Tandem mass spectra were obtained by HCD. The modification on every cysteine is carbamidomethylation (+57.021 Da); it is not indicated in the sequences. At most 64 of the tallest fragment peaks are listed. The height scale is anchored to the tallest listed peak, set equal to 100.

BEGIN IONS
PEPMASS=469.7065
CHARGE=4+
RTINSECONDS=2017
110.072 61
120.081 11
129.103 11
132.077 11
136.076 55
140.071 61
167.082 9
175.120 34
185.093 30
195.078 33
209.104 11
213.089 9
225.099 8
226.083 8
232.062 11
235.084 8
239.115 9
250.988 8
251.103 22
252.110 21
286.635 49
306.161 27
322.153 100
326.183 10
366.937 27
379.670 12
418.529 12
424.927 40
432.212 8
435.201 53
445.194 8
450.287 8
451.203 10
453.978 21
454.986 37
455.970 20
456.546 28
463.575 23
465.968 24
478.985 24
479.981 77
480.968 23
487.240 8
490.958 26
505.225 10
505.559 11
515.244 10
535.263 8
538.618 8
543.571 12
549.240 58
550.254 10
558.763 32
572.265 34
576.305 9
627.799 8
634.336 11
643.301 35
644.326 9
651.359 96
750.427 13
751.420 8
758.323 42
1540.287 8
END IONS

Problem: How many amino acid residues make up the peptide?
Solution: Residues: 16.

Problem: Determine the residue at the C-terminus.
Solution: Arginine, symbol R.

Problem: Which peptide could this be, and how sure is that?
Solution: ETDYNHSGTIDAHEMR
Assignment confidence: near certain, 99%
Other candidates: none close

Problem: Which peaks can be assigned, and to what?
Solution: 175.120 y1+; 306.161 y2+; 435.201 y3+; 572.265 y4+; 286.635 y4++; 643.301 y5+; 322.153 y5++; 758.323 y6+; 379.670 y6++; 515.244 y9++; 558.763 y10++; 418.529 y11+++; 456.546 y12+++; 549.240 y14+++; 550.254 y10-NH3++; 213.089 b2-H2O+; 209.104 int AH; 225.099 int HS; 252.110 int NH; 110.072 imm. H; 136.076 imm. Y

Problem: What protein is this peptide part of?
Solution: Calpain-8 (CAPN8, A6NHC0), residues 616 to 631.

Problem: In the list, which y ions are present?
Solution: y1, y2, y3, y4, y5, y6, y9, y10, y11, y12 and y14.